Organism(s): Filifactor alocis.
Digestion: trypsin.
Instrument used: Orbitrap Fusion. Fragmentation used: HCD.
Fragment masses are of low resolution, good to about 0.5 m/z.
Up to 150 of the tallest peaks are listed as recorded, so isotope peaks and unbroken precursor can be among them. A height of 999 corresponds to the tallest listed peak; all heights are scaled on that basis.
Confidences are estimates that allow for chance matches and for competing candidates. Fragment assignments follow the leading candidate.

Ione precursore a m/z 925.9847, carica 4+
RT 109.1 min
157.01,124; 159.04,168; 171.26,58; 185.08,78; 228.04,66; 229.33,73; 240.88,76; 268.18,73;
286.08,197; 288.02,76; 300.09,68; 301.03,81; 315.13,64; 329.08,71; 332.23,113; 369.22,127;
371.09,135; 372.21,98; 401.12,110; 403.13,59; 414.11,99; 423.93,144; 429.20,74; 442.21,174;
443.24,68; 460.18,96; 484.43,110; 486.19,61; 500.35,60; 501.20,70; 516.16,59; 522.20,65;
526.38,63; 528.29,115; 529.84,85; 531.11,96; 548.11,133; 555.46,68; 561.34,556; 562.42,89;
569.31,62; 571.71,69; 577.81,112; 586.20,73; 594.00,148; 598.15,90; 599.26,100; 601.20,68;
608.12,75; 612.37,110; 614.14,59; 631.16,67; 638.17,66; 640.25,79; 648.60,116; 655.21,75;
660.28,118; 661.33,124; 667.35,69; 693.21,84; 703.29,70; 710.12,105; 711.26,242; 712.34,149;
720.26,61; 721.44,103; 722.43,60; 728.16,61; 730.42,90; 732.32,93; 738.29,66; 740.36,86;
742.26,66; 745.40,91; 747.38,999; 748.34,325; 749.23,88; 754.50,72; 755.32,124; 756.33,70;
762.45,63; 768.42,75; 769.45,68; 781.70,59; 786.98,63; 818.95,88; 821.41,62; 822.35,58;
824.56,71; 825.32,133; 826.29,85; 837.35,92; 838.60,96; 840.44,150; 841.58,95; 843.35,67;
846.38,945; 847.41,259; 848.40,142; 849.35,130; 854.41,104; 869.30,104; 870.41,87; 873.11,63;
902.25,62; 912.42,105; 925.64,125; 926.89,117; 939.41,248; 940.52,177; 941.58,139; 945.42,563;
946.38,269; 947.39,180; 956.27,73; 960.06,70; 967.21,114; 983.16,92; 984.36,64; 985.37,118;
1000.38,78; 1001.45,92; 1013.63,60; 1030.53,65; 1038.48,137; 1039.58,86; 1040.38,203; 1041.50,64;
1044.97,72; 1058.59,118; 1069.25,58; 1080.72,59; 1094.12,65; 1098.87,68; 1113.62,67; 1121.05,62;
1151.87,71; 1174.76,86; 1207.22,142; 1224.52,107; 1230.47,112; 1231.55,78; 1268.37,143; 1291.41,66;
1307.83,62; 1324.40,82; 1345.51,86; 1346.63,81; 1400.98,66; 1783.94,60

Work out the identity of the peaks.
157.01: a2
159.04: Imm-W
185.08: b2
228.04: a3
315.13: y3-NH3
332.23: y3
371.09: b4
414.11: a5
442.21: b5 or y4-H2O
460.18: y4
529.84: y10++
561.34: y5
562.42: y5 M+1
612.37: b7
660.28: y6
693.21: b8-H2O
711.26: b8
747.38: y7
748.34: y7 M+1
840.44: b9
841.58: b9 M+1
846.38: y8
847.41: y8 M+1
912.42: b17++
939.41: b10
940.52: b10 M+1
945.42: y9
946.38: y9 M+1
1038.48: b11
1039.58: b11 M+1
1058.59: y10
1224.52: b12
1345.51: y13
1346.63: y13 M+1

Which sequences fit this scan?
AIADALGVEVVWNQENLTATFIDGDIVVSVTQNAK
Match confidence: firm, 99%
Alternatives: none in contention

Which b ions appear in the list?
b2, b4, b7, b8, b9, b10, b11, b12 and b17.

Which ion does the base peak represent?
Peak m/z 747.38 -> y7: the last 7 residues (SVTQNAK), charge 1+.

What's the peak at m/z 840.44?
At m/z 840.44 the ion is b9, which denotes the first 9 residues (AIADALGVE), charge 1+.

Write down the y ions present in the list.
y3, y4, y5, y6, y7, y8, y9, y10 and y13.